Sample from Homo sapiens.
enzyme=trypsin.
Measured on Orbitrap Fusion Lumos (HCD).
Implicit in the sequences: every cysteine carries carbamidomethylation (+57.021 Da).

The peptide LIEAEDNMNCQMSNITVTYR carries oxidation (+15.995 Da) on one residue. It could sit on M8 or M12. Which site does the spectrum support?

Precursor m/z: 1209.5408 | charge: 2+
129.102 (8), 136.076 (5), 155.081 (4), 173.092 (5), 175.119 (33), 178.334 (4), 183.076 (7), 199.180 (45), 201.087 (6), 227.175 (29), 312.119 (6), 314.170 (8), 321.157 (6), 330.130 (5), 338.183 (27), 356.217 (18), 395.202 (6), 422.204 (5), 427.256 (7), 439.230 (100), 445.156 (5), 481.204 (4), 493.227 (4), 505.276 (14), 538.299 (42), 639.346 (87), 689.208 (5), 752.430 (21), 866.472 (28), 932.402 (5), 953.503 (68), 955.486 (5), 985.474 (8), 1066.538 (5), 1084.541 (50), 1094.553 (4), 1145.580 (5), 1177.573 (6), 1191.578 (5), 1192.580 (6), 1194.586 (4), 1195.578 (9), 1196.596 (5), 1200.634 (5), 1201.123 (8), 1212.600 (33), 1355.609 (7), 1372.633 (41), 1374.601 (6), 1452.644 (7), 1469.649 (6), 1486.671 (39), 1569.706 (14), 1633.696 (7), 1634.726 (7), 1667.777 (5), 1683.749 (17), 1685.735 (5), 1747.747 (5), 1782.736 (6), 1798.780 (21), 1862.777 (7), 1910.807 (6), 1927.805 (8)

The ions y(9) at 1084.541, y(11) at 1372.633 and y(12) at 1486.671 fit M8 and not M12. LIEAEDNM(+15.99)NCQMSNITVTYR, modified at M8.

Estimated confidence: secure, 99%
Peak assignments: 136.076 [Imm-Y], 173.092 [internal EA-CO], 175.119 [y(1)], 183.076 [internal EA-H2O], 199.180 [a(2)], 201.087 [internal EA], 227.175 [b(2)], 312.119 [internal EAE-H2O], 314.170 [internal IEA], 321.157 [y(2)-NH3], 330.130 [internal EAE], 338.183 [y(2)], 356.217 [b(3)], 422.204 [y(3)-NH3], 427.256 [b(4)], 439.230 [y(3)], 445.156 [internal EAED], 538.299 [y(4)], 639.346 [y(5)], 752.430 [y(6)], 866.472 [y(7)], 932.402 [b(8)], 953.503 [y(8)], 1066.538 [y(9)-H2O], 1084.541 [y(9)], 1194.586 [y(10)-H2O], 1195.578 [y(10)-NH3], 1212.600 [y(10)], 1355.609 [y(11)-NH3], 1372.633 [y(11)], 1469.649 [y(12)-NH3], 1486.671 [y(12)], 1569.706 [y(13)-CH4SO], 1633.696 [y(13)], 1683.749 [y(14)-CH4SO], 1747.747 [y(14)], 1798.780 [y(15)-CH4SO], 1862.777 [y(15)]